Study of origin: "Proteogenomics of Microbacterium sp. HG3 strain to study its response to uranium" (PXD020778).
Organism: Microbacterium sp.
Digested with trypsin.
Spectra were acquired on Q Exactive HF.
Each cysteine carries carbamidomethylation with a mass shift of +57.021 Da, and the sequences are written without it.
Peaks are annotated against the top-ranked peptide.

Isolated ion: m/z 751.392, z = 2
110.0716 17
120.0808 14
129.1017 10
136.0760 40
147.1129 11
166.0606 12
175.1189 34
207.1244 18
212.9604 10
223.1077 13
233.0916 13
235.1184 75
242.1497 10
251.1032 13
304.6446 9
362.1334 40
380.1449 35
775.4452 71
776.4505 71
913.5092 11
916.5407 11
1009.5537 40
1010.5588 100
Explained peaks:
| m/z | ion |
|---|---|
| 235.1184 | int(PH) |
| 776.4505 | y7+ 13C |
| 775.4452 | y7+ |
| 362.1334 | b3-H2O+ |
| 136.0760 | Imm-Y |
| 1009.5537 | y9+ |
| 380.1449 | b3+ |
| 175.1189 | y1+ |
| 207.1244 | int(PH-CO) |
| 110.0716 | Imm-H |
| 233.0916 | b2-H2O+ |
| 223.1077 | a2+ |
| 251.1032 | b2+ |
Assignment: YSELPHPAYVLGR
Posterior probability: 0.90
Elemental formula: C70H104N18O19
Theoretical neutral mass: 1500.7725 Da
Bond coverage: 5 of 12
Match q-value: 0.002
Order not shown by the fragments: Y1-S2, P5-H6, P7-G12